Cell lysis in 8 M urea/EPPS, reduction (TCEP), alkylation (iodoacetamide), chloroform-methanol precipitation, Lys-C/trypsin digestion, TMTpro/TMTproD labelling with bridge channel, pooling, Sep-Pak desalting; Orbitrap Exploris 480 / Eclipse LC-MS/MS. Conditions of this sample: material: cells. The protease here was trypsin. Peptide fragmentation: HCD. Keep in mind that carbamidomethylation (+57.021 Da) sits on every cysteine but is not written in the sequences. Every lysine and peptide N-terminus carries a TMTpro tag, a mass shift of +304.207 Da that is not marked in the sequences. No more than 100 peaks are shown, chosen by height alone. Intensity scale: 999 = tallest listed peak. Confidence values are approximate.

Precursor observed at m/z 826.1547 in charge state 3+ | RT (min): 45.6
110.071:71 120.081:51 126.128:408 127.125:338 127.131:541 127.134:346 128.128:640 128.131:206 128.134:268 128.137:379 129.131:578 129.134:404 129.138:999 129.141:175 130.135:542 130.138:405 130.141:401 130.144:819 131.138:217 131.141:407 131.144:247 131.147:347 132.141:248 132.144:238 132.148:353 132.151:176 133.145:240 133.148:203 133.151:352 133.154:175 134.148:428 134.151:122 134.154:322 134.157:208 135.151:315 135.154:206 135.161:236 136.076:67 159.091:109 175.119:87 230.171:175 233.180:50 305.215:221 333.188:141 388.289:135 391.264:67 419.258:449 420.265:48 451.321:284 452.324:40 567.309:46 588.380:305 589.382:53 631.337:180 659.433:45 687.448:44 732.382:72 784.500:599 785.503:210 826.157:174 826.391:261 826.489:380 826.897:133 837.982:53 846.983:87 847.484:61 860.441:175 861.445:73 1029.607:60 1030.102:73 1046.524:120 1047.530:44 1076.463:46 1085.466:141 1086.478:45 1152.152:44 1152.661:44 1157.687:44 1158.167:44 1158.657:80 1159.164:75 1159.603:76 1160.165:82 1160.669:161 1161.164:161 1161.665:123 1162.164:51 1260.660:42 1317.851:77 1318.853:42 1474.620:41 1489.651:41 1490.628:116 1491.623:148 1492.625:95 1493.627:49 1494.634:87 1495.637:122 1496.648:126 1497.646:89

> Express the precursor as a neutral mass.
Multiplying (m/z − 1.00728) by 3 gives a neutral mass of 2475.442 Da.

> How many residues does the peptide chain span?
13 residues.

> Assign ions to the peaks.
imm. H (110.071) | tag reporter (126.128) | tag reporter (127.125) | tag reporter (127.131) | tag reporter (127.134) | tag reporter (128.128) | tag reporter (128.131) | tag reporter (128.134) | tag reporter (128.137) | tag reporter (129.131) | tag reporter (129.134) | tag reporter (129.138) | tag reporter (129.141) | tag reporter (130.135) | tag reporter (130.138) | tag reporter (130.141) | tag reporter (130.144) | tag reporter (131.138) | tag reporter (131.141) | tag reporter (131.144) | tag reporter (131.147) | tag reporter (132.141) | tag reporter (132.144) | tag reporter (132.148) | tag reporter (132.151) | tag reporter (133.145) | tag reporter (133.148) | tag reporter (133.151) | tag reporter (133.154) | tag reporter (134.148) | tag reporter (134.151) | tag reporter (134.154) | tag reporter (134.157) | tag reporter (135.151) | tag reporter (135.154) | tag reporter (135.161) | imm. W (159.091) | tag ion (305.215) | a1 (391.264) | b1 (419.258) | b1 isotope (420.265) | y1 (451.321) | y1 isotope (452.324) | y2 (588.380) | y2 isotope (589.382) | b3 (631.337) | y6++ (659.433) | y3 (687.448) | b4 (732.382) | y4 (784.500) | y4 isotope (785.503) | parent+++ (826.157) | parent+++ isotope (826.489) | b9-H2O++ (837.982) | b9++ (846.983) | b9++ isotope (847.484) | b5 (860.441) | b5 isotope (861.445) | y12++ (1029.607) | y12++ isotope (1030.102) | b6 (1046.524) | b6 isotope (1047.530) | b7 (1159.603) | b8 (1260.660) | y6 (1317.851) | y6 isotope (1318.853)

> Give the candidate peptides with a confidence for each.
NPDTQWITKPVHK (prob. 0.99)

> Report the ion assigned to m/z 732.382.
The m/z 732.382 peak is b4, meaning the first 4 residues (NPDT), charge 1+.